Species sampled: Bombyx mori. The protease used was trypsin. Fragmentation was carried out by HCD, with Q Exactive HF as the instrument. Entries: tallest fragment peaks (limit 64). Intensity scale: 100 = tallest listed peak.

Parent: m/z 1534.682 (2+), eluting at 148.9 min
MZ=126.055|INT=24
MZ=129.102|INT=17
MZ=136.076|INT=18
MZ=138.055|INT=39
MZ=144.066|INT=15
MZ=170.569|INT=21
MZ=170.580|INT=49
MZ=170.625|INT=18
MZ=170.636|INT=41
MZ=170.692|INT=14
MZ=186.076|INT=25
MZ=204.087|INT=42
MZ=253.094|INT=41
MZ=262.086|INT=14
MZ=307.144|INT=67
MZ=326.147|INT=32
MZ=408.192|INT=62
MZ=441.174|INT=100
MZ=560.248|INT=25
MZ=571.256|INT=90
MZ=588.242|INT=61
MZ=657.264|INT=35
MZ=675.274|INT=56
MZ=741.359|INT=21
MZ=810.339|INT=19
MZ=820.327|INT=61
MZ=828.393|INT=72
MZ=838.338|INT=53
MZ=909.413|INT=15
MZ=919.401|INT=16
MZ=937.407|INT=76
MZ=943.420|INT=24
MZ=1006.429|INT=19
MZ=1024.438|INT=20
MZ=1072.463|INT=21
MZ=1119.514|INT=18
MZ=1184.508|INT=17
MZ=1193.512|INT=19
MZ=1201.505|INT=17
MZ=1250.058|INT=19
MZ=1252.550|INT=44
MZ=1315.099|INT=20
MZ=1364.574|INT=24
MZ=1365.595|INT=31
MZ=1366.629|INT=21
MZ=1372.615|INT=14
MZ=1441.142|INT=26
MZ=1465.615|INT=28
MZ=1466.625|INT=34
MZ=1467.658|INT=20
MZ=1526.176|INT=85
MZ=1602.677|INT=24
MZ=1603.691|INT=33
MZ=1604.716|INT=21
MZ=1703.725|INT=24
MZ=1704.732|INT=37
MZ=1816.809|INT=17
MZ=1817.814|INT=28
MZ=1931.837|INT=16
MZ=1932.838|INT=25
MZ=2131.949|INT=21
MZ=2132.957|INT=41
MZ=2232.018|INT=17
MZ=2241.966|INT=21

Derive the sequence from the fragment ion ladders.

Precursor m/z = 1534.682, charge = 2+, neutral mass = 3067.349 Da.

Start at 19.018 (water plus a proton) and follow the y series from the C-terminus:
y2 307.144: +288.126 = a gap that may be C(+57.02) + K (this step gives no order)
y3 408.192: +101.048 = T
y4 571.256: +163.064 = Y
y6 741.359: +170.103 = a gap that may be A + V, or G + L/I (this step gives no order)
y7 828.393: +87.034 = S
y8 943.420: +115.027 = D
y9 1072.463: +129.043 = E
y10 1201.505: +129.042 = E
y11 1364.574: +163.069 = Y
y12 1465.615: +101.041 = T
y13 1602.677: +137.062 = H
y14 1703.725: +101.048 = T
y15 1816.809: +113.084 = L/I
y16 1931.837: +115.028 = D
y18 2131.949: +200.112 = a gap that may be L/I + S, or T + V (this step gives no order)
Remainder from the last y ion to MH+: 936.41 = a gap that this step does not resolve

With a proton (1.007) as the starting point, the b ladder from the N-terminus reads:
b(n) 326.147: +325.140 = a gap that this step does not resolve
b(n) 441.174: +115.027 = D
b(n) 588.242: +147.068 = F
b(n) 675.274: +87.032 = S
b(n) 838.338: +163.064 = Y
b(n) 937.407: +99.069 = V
b(n) 1024.438: +87.031 = S
b(n) 1252.550: +228.112 = a gap that may be D + L/I, or E + V, or M + P (this step gives no order)

b 1024.438 plus y 1931.837 differs from the neutral mass plus two protons by 113.09 = L/I

These steps get as far as <gap 325.140>DFSYVSLDLTHTYEEDS<gap 170.103>YT<gap 288.126>, leaving the gaps open. Each L may be isoleucine.

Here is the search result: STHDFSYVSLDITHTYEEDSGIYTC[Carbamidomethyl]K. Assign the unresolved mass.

- STH: calculated 325.139, observed 325.140
- GI: calculated 170.106, observed 170.103
- C[Carbamidomethyl]K: calculated 288.126, observed 288.126
The whole peptide comes to 3067.339 Da, against 3067.349 measured.

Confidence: 99%
Marked peaks:
ion	m/z
y1-H2O	129.102
imm Y	136.076
internal-HD	253.094
internal-TC[Carbamidomethyl]	262.086
y2	307.144
b3	326.147
y3	408.192
b4	441.174
a5	560.248
y4	571.256
b5	588.242
b6-H2O	657.264
b6	675.274
y6	741.359
a7	810.339
b7-H2O	820.327
y7	828.393
b7	838.338
a8	909.413
b8-H2O	919.401
b8	937.407
y8	943.420
b9-H2O	1006.429
b9	1024.438
y9	1072.463
b10-H2O	1119.514
y10	1201.505
b11	1252.550
y11	1364.574
b24-H2O++	1372.615
y12	1465.615
y12 M+1	1466.625
prec-NH3++	1526.176
y13	1602.677
y13 M+1	1603.691
y14	1703.725
y14 M+1	1704.732
y15	1816.809
y15 M+1	1817.814
y16	1931.837
y16 M+1	1932.838
y18	2131.949
y18 M+1	2132.957